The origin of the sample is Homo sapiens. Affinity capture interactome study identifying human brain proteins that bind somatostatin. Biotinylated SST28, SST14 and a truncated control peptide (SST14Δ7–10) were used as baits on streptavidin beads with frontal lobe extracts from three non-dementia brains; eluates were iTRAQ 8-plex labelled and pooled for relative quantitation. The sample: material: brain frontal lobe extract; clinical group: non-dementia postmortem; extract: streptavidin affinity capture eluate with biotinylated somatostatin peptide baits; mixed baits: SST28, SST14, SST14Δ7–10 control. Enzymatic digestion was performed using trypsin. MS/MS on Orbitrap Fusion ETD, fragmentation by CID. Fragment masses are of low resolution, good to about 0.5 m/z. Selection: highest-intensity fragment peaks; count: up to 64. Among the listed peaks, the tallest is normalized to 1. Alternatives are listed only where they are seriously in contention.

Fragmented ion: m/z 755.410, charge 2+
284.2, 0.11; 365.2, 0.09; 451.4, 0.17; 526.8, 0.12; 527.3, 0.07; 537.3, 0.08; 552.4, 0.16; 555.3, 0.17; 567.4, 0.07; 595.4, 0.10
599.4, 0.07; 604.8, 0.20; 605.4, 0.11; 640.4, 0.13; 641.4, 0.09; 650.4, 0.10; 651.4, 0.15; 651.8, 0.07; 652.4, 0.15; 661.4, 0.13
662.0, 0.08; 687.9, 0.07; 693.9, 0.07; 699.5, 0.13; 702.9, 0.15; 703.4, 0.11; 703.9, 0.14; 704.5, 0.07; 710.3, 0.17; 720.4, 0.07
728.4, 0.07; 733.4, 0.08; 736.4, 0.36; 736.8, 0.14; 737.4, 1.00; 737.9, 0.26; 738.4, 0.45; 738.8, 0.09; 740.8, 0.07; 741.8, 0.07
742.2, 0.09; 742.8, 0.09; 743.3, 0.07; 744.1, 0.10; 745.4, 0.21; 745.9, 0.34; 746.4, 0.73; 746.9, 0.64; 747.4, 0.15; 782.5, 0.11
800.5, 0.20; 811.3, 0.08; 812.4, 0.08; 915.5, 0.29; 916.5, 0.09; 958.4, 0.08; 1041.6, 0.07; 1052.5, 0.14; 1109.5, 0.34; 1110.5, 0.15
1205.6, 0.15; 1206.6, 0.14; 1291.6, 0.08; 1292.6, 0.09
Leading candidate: STLVGHDTFTK[+304.2054] (very high, 99%)
PTMs: an iTRAQ 8-plex tag on K11
Elemental formula: C60[13C]7H108N17[15N]O21
Theoretical neutral mass: 1508.8142 Da
Backbone bonds with an ion: 9 of 10
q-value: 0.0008
Source protein: Streptavidin (P22629)
Residues: 146-156
Species: Streptomyces avidinii
Observed mass: 1508.805 Da
Annotation: 451.4 -> y1 | 552.4 -> y2 | 699.5 -> y3 | 800.5 -> y4 | 915.5 -> y5 | 1052.5 -> y6 | 526.8 -> y6++ | 1109.5 -> y7 | 555.3 -> y7++ | 604.8 -> y8++ | 661.4 -> y9++ | 595.4 -> b6 | 710.3 -> b7 | 811.3 -> b8 | 958.4 -> b9 | 782.5 -> y4-H2O | 284.2 -> b3-H2O | 1041.6 -> b10-H2O | 567.4 -> a6 | 746.4 -> parent-H2O++ | 916.5 -> y5 13C | 1110.5 -> y7 13C